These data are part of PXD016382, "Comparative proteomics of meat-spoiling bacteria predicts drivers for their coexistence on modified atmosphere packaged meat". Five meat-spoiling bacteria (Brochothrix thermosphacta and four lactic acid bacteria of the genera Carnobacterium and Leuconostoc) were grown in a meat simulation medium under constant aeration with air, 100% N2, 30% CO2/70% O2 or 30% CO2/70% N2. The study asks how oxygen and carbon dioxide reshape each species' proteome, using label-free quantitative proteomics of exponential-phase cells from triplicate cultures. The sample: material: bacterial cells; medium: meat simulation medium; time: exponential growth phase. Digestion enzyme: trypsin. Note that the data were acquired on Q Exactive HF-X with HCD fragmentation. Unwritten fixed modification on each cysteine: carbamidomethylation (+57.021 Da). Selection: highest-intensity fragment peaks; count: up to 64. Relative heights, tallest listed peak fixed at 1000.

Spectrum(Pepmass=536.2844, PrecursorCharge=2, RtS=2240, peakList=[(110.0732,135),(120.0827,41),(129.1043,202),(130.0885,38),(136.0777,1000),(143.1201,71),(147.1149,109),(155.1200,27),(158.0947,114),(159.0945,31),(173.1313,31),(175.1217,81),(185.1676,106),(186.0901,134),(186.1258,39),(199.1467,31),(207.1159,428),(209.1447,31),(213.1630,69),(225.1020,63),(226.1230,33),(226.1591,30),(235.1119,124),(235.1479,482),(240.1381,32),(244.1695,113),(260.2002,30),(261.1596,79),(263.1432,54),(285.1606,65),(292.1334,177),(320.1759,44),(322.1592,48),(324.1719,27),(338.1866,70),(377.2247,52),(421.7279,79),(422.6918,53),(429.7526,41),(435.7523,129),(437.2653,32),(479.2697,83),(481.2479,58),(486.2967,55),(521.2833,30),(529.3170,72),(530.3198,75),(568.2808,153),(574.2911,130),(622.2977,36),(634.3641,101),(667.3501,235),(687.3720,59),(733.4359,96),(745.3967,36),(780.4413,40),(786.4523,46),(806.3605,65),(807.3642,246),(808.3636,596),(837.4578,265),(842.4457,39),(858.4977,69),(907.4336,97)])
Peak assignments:
147.1149  y1
261.1596  y2
481.2479  y4
568.2808  y5
667.3501  y6
780.4413  y7
837.4578  y8
235.1119  b2
292.1334  b3
129.1043  y1-H2O
130.0885  y1-NH3
207.1159  a2
136.0777  immonium Y
Peptide matches: {"AYGIVSGYNK": "secure, 99%"}
Modified residues: none
Chemical formula: C49H74N12O15
Monoisotopic mass: 1070.5397 Da
Precursor mass error: +13.6 ppm
Matched intensity: 40%
Cleavages seen: 7 of 9
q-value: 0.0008
Protein match: Cell shape-determining protein MreC (mreC, A0A1D2KDT8)
Neutral mass: 1070.554 Da
Order not shown by the fragments: A1-Y2, G7-Y8